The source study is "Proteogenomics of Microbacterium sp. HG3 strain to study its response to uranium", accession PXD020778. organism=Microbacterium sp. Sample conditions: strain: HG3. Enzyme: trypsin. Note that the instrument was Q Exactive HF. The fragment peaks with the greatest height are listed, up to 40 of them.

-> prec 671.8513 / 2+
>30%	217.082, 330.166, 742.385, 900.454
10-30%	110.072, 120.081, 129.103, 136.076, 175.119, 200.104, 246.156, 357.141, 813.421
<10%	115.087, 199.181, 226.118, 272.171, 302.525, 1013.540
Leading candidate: TDLISAPGAAAEAR
Posterior probability: 0.99
Modified residues: none
Molecular formula: C56H95N17O21
Theoretical neutral mass: 1341.6888 Da
Intensity explained: 75%
Bond coverage: 7 of 13
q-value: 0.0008
Neutral mass: 1341.688 Da
Peaks accounted for:
- 175.119: y1+
- 246.156: y2+
- 742.385: y8+
- 813.421: y9+
- 900.454: y10+
- 1013.540: y11+
- 217.082: b2+
- 330.166: b3+
- 200.104: internal GAA
- 226.118: internal APG